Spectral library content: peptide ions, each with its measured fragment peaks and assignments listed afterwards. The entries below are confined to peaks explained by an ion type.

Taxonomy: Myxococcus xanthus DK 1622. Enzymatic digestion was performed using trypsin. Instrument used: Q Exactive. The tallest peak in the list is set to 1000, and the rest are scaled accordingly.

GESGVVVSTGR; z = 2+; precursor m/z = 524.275
84.045	173 [E-18 immonium]
102.055	122 [E immonium]
129.102	72 [internal-GV-28]
145.061	51 [internal-SG]
157.097	26 [internal-GV]
158.093	50 [y1-17]
159.077	378 [a2]
171.149	73 [internal-VV-28]
175.119	102 [y1]
187.071	498 [b2]
199.145	48 [internal-VV]
232.140	42 [y2]
244.129	236 [internal-SGV]
256.093	82 [b3-18]
256.165	25 [internal-GVV]
274.103	151 [b3]
313.115	109 [b4-18]
331.124	83 [b4]
333.187	56 [y3]
343.197	76 [internal-SGVV]
403.193	43 [y4-17]
412.186	105 [b5-18]
420.220	409 [y4]
430.194	99 [b5]
519.289	634 [y5]
618.357	1000 [y6]
717.424	136 [y7]
774.448	224 [y8]
861.478	333 [y9]
How sure: near certain

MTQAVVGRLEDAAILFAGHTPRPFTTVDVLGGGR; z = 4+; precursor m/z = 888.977
343.143	89 [b3-18]
361.155	83 [b3]
432.190	174 [b4]
531.263	90 [b5]
558.338	190 [y6]
600.805	83 [b11^2+]
636.324	215 [b12^2+]
662.352	126 [y19^3+]
662.845	82 [b13-18^2+]
671.843	330 [b13^2+]
700.045	143 [y20^3+]
728.386	143 [b14^2+]
736.404	183 [y14^2+]
786.929	128 [y15^2+]
855.460	214 [y16^2+]
883.970	633 [y17^2+]
884.721	176 [precursor-17^4+]
919.486	598 [y18^2+]
975.196	104 [y28^3+]
993.022	1000 [y19^2+]
1008.222	138 [y29^3+]
1008.548	283 [y29^3+ M+1]
1041.240	156 [y30^3+]
1049.563	607 [y20^2+]
1064.916	181 [y31^3+]
1106.108	138 [y21^2+]
1107.601	228 [y32^3+]
1141.286	77 [y33^3+]
1342.679	434 [b13]
1455.759	226 [b14]
1568.844	80 [b15]
How sure: near certain